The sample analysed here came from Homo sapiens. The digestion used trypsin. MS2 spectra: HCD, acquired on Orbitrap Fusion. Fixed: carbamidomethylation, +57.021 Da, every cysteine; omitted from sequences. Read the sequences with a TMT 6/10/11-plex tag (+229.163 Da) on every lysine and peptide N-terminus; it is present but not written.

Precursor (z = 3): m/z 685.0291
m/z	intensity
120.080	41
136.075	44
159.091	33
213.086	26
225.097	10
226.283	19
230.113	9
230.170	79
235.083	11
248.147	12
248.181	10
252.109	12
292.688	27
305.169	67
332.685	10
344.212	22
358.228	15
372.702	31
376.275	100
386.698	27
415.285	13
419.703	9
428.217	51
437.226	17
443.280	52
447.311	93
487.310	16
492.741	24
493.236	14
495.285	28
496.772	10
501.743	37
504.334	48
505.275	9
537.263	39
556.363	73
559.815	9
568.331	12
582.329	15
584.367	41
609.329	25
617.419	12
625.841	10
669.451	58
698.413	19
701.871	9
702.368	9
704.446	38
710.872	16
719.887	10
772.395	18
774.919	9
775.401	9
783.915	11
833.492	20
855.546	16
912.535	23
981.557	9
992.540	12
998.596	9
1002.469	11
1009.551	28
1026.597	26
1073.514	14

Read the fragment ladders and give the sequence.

The precursor ion (m/z 685.0291, charge 3+) has a neutral mass of 2052.065 Da.

y series, C-terminal end first, starting from the mass of water plus a proton (19.018):
y1 376.275: +357.257 = K(+229.16)
y2 504.334: +128.059 = Q
y3 617.419: +113.085 = L/I
y4 704.446: +87.027 = S
y5 833.492: +129.046 = E
Remaining mass between the last y ion and MH+: 1219.58 = residues not identified by this step

From a start of one proton (1.007), the b ions read from the N-terminal end:
b1 358.228: +357.221 = Q with the terminal +229.16
b2 495.285: +137.057 = H
b3 609.329: +114.044 = N
b4 772.395: +163.066 = Y
b6 1002.469: +230.074 = a mass that would fit E + T
b7 1073.514: +71.045 = A

b 1073.514 plus y 833.492 differs from the neutral mass plus two protons by 147.07 = F

From these steps alone: QHNY<230.074>AFESLQK. Leu and Ile weigh the same, so both are written L.

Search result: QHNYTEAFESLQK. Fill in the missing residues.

TE accounts for the 230.074 gap (calc. 230.090).
Whole peptide: calculated 2052.068 Da, measured 2052.065.

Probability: 99%
Ion assignments: 376.275 = y1; 504.334 = y2; 617.419 = y3; 704.446 = y4; 833.492 = y5; 358.228 = b1; 495.285 = b2; 248.147 = b2²⁺; 609.329 = b3; 305.169 = b3²⁺; 772.395 = b4; 386.698 = b4²⁺; 437.226 = b5²⁺; 1002.469 = b6; 501.743 = b6²⁺; 1073.514 = b7; 537.263 = b7²⁺; 487.310 = y2-NH3; 344.212 = y4-NH3²⁺; 428.217 = b5-H2O²⁺; 492.741 = b6-H2O²⁺; 493.236 = b6-NH3²⁺; 252.109 = int(HN); 120.080 = Imm-F; 136.075 = Imm-Y; 230.170 = tag ion